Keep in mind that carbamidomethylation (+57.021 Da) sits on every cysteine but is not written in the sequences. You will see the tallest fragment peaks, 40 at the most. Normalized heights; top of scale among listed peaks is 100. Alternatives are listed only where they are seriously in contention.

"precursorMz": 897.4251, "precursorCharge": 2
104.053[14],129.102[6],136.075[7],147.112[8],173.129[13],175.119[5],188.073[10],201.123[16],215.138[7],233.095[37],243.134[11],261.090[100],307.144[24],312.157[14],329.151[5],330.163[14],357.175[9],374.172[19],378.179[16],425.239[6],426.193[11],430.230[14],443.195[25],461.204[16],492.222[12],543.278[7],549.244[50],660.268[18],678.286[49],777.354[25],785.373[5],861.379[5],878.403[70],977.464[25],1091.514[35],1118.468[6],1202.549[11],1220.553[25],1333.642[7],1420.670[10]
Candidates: {"MELSLENVTVEGNACK": "high"}
Chemical formula: C73H124N20O28S2
Calculated monoisotopic mass: 1792.8335 Da
Mass error: +1.2 ppm
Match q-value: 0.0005
Identified fragments:
261.090,b2
878.403,y8
549.244,y5
678.286,y6
233.095,a2
1091.514,y10
777.354,y7
443.195,b4-H2O
1220.553,y11
977.464,y9
307.144,y2
374.172,b3
660.268,y6-H2O
201.123,internal LS
378.179,y3
461.204,b4
104.053,imm(M)
330.163,internal ELS
312.157,internal ELS-H2O
173.129,internal LS-CO
492.222,y4
1202.549,y11-H2O
243.134,internal EL
1420.670,y13
357.175,internal LEN
147.112,y1
1333.642,y12
215.138,internal EL-CO
129.102,y1-H2O
861.379,y8-NH3

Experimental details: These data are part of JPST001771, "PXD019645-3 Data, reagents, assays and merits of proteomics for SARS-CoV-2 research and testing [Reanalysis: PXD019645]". Sample details: material: cells. Protease used: trypsin. What were the spectra measured on? Orbitrap Fusion Lumos.